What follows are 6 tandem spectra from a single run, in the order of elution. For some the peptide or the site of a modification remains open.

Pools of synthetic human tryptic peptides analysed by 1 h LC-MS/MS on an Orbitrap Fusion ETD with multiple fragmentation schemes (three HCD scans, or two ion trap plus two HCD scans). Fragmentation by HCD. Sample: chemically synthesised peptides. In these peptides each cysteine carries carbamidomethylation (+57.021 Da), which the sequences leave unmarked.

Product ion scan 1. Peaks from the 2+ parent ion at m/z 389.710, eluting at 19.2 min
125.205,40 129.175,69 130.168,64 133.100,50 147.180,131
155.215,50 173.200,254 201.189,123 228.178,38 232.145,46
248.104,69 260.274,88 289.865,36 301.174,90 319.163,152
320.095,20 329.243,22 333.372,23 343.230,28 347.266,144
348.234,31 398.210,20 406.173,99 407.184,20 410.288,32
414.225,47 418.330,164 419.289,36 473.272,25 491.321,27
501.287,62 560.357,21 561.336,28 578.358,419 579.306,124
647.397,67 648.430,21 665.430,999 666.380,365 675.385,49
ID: LSCASIK, probability 0.60
Assigned peaks: none

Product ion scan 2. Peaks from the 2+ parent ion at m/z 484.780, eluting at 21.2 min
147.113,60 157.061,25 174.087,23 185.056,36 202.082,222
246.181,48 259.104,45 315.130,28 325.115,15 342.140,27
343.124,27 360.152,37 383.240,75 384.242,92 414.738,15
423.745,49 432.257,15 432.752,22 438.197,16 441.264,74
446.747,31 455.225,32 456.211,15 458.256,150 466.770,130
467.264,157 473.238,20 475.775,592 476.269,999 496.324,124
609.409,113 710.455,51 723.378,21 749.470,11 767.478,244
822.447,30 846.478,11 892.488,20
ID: SNGTIIHVK, probability 0.99
Bond coverage: 8 of 8
Assigned peaks:
476.269,precursor-NH3++
475.775,precursor-H2O++
767.478,y7
202.082,b2
496.324,y4
609.409,y5
384.242,y7++
383.240,y3
441.264,y8++
147.113,y1
710.455,y6
246.181,y2
259.104,b3
360.152,b4
185.056,b2-NH3
455.225,b5-H2O
822.447,b8
342.140,b4-H2O
343.124,b4-NH3
174.087,a2
432.752,y8-NH3++
723.378,b7
473.238,b5
432.257,y8-H2O++
456.211,b5-NH3
749.470,y7-H2O

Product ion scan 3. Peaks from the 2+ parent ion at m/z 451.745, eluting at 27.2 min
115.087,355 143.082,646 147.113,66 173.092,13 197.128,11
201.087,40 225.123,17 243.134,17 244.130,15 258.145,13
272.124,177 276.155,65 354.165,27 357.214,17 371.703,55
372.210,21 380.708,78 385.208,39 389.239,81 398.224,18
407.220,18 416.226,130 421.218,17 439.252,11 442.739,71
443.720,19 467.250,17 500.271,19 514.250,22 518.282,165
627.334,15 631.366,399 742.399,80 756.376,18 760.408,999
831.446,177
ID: AAELELEK, probability 0.99
Bond coverage: 7 of 7
Assigned peaks:
760.408,y6
143.082,b2
631.366,y5
115.087,a2
831.446,y7
272.124,b3
518.282,y4
416.226,y7++
389.239,y3
742.399,y6-H2O
380.708,y6++
442.739,precursor-H2O++
147.113,y1
276.155,y2
371.703,y6-H2O++
201.087,internal AE
385.208,b4
514.250,b5
372.210,y3-NH3
500.271,y4-H2O
756.376,b7
407.220,y7-H2O++
225.123,internal EL-H2O
243.134,internal EL
357.214,a4
244.130,a3
627.334,b6
173.092,internal AE-CO
258.145,y2-H2O

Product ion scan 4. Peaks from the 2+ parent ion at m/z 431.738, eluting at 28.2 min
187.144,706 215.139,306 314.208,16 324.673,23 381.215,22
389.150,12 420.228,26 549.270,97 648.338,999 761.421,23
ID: TIVECLK, probability 0.98
Bond coverage: 4 of 6
Assigned peaks:
648.338,y5
187.144,a2
215.139,b2
549.270,y4
420.228,y3
324.673,y5++
761.421,y6
381.215,y6++
314.208,b3
389.150,internal VEC

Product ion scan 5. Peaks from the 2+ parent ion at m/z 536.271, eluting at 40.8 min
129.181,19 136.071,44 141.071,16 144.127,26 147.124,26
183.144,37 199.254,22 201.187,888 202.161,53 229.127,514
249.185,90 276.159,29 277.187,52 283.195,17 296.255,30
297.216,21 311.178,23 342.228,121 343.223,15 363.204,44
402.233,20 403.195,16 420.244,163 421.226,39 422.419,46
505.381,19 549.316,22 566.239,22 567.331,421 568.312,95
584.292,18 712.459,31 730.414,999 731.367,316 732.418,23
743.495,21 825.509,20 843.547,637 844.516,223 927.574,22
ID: DLIYFGSEK, probability 0.60
Assigned peaks:
276.159,y2

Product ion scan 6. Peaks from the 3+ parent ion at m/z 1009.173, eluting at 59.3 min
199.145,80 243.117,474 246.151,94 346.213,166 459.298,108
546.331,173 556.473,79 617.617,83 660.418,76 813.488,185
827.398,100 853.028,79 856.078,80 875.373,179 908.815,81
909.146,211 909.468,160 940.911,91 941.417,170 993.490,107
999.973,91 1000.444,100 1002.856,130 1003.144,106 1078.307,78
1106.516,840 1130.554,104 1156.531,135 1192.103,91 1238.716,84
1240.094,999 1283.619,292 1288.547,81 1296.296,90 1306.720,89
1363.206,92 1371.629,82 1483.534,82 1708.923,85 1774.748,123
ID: VVFLSPAVPEEPEAYNLTVLIEMDGHR, probability 0.60
Assigned peaks:
813.488,b8
546.331,b5
346.213,b3
459.298,b4
199.145,b2